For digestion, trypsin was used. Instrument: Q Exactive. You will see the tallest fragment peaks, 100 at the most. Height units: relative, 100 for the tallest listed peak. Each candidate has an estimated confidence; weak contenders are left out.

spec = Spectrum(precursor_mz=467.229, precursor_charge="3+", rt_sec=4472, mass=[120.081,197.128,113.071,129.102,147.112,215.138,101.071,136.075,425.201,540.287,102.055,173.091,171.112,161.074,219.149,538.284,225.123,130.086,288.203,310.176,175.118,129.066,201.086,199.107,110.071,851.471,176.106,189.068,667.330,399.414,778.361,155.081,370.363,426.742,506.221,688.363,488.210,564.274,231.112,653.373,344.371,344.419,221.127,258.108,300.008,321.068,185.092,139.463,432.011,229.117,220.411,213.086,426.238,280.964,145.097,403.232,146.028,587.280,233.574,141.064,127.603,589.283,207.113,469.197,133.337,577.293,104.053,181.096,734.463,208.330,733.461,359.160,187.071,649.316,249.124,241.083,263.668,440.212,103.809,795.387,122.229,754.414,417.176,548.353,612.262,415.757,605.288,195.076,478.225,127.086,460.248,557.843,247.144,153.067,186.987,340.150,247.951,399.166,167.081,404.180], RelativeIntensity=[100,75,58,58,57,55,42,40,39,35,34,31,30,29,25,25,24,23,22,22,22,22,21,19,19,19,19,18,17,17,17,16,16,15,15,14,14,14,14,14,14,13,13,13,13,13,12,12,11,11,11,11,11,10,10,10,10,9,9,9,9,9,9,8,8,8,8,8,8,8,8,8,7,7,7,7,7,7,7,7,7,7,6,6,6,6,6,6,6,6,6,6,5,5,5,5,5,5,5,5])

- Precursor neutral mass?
  The m/z less the proton mass (1.00728), all multiplied by 3, is 1398.665 Da.

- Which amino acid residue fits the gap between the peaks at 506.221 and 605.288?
  gap=99.067; residue=valine (V); residue mass=99.068

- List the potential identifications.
  FTAEGVQEIDYK
Chance of being right: 0.99

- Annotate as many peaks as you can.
  147.112 (y1), 310.176 (y2), 425.201 (y3), 538.284 (y4), 667.330 (y5), 795.387 (y6), 249.124 (b2), 506.221 (b5), 605.288 (b6), 129.102 (y1-H2O), 130.086 (y1-NH3), 649.316 (y5-H2O), 778.361 (y6-NH3), 231.112 (b2-H2O), 488.210 (b5-H2O), 587.280 (b6-H2O), 221.127 (a2), 478.225 (a5), 577.293 (a6), 258.108 (int(AEG)), 101.071 (imm Q), 102.055 (imm E), 120.081 (imm F), 136.075 (imm Y)
Likely co-fragmented peptide: ELGMDPTIHDIR (3+, m/z 466.23): 175.118 (y1), 288.203 (y2), 540.287 (y4), 653.373 (y5), 754.414 (y6), 851.471 (y7)